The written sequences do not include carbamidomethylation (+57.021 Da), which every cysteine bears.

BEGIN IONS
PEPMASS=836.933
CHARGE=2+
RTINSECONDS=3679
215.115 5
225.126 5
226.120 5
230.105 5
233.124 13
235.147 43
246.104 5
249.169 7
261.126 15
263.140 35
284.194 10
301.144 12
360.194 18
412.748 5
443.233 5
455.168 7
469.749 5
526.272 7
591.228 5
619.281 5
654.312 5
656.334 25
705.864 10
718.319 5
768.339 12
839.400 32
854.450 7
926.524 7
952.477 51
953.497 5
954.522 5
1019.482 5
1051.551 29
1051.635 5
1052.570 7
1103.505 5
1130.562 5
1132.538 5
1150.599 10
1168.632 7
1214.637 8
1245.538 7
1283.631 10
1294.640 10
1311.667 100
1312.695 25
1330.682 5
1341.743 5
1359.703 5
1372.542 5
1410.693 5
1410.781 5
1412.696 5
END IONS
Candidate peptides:
  VYVPYVIANQYSTR: 0.99
Backbone bonds with an ion: 8 of 13; Precursor neutral mass: 1671.851 Da
What each peak is: y4 526.27, y5 +Q 654.31, y7 +AN 839.40, y8 +I 952.48, y9 +V 1051.55, y10 +Y 1214.64, y11 +P 1311.67, y11^2 656.33, y12^2 +V 705.86, b2 +VY 263.14, y11-NH3 1294.64, a2 235.15, internal-VIA 284.19, internal-YVP 360.19

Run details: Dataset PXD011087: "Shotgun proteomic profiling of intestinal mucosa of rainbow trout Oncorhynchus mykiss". The analysed material came from Oncorhynchus mykiss. The sample: material: posterior intestinal mucosa; treatment: Yersinia ruckeri biotype 2 (A7959-11) bath exposure; time: 3 days post exposure; extract: FASP tryptic digest. Proteolysis was carried out with trypsin. The instrument in this experiment was TripleTOF 5600.